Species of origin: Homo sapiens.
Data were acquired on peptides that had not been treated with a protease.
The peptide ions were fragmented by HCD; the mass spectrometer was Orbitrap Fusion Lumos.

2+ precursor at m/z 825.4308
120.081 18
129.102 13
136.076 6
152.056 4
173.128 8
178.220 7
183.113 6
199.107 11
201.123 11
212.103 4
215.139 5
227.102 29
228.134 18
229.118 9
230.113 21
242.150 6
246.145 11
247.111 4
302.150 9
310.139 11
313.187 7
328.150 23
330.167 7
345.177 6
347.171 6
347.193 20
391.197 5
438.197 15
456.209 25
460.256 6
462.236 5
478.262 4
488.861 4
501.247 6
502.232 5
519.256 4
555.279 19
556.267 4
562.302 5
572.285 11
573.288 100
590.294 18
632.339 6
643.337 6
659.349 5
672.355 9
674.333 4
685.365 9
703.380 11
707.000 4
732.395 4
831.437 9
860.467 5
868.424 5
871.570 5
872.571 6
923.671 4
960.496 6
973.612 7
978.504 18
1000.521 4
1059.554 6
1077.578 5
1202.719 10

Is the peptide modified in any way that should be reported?
Negative.

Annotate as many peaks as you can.
immonium F (120.081), int. PE-28 (199.107), int. TQ-18 (212.103), int. PE (227.102), y2-18 (228.134), y2-17 (229.118), int. TQ (230.113), int. LQ (242.150), y2 (246.145), b3-18 (302.150), int. PET-18 (310.139), int. QAL (313.187), int. PET (328.150), y3-17 (330.167), int. FAQ (347.171), y3 (347.193), b4 (391.197), int. PETQ (456.209), int. ALQF (460.256), b5-18 (501.247), b5-17 (502.232), b5 (519.256), y5-18 (555.279), y5-17 (556.267), a6 (562.302), b6-18 (572.285), y5 (573.288), b6 (590.294), y6 (672.355), b7-18 (685.365), b7 (703.380), b8 (831.437), b9-18 (960.496), b9 (978.504), b10-18 (1059.554), b10 (1077.578)

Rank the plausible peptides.
#1 ATFAQALQFVPETQV, confident, 99%

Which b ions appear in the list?
b4, b5, b6, b7, b8, b9 and b10.

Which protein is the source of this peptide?
Cytochrome b-c1 complex subunit 1, mitochondrial (UQCRC1, P31930), residues 36 to 50.

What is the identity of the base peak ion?
m/z 573.288 is assigned as y5, that is, the last 5 residues (PETQV), charge 1+.